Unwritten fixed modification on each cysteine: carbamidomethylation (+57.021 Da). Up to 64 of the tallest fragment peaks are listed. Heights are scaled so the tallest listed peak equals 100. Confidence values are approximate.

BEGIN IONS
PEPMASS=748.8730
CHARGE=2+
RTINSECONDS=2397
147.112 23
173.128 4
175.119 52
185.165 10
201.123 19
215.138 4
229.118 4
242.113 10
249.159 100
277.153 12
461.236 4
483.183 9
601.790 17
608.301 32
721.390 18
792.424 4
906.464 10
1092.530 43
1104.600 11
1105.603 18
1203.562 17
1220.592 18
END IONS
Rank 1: YIQGENALFENAK - 0.99
PTMs: none
Explained intensity: 72%
Measured neutral mass: 1495.731 Da
Order not fixed by the main ion series: Y1-I2, G4-E5, E10-A12
Fragment assignments: 249.159 -> a2; 1092.530 -> y10; 608.301 -> y5; 147.112 -> y1; 201.123 -> y2-NH3; 721.390 -> y6; 1220.592 -> y11; 1203.562 -> y11-NH3; 601.790 -> y11-H2O(2+); 277.153 -> b2; 906.464 -> y8; 792.424 -> y7; 461.236 -> y4

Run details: The protease used was trypsin. For these measurements the instrument was Q Exactive HF.